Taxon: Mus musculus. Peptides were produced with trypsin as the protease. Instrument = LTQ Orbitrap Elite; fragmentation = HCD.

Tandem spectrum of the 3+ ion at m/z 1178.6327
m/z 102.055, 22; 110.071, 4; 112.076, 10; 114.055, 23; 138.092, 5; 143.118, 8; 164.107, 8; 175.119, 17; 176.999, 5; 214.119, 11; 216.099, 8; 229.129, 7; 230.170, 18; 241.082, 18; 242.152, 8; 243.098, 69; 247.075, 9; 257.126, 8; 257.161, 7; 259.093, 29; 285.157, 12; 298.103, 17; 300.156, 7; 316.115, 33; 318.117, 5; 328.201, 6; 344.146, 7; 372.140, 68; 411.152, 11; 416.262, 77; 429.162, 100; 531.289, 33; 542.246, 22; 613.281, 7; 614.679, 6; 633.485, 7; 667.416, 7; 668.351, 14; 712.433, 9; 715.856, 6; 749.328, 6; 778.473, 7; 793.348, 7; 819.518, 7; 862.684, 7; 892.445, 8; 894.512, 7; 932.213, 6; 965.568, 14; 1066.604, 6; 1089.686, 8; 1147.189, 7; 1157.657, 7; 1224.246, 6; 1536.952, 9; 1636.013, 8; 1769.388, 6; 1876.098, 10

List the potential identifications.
{"[Acetyl]-AEEGIAAGGVMDVNTALQEVLK[TMT6plex]TALIHDGLAR": 0.99}

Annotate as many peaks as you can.
imm(E) at 102.055, imm(H) at 110.071, b1 at 114.055, y1 at 175.119, internal VN at 214.119, internal NT at 216.099, y2-NH3 at 229.129, cleaved tag at 230.170, internal EE-H2O at 241.082, internal LQ at 242.152, b2 at 243.098, internal MD at 247.075, internal AAGG at 257.126, internal EE at 259.093, internal AGGV at 285.157, internal EEG-H2O at 298.103, internal EGI at 300.156, internal EEG at 316.115, a3 at 344.146, b3 at 372.140, b4-H2O at 411.152, y4 at 416.262, b4 at 429.162, y5 at 531.289, b5 at 542.246, b6 at 613.281, y6 at 668.351, y11^2 at 712.433, y8 at 894.512, y10 at 1066.604, y12 at 1536.952, y13 at 1636.013, y15-NH3 at 1876.098

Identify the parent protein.
Small ribosomal subunit protein eS12 (Rps12, P63323), residues 2 to 33.

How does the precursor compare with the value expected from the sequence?
Calculated m/z 1178.6327 implies an error of 0.0 ppm.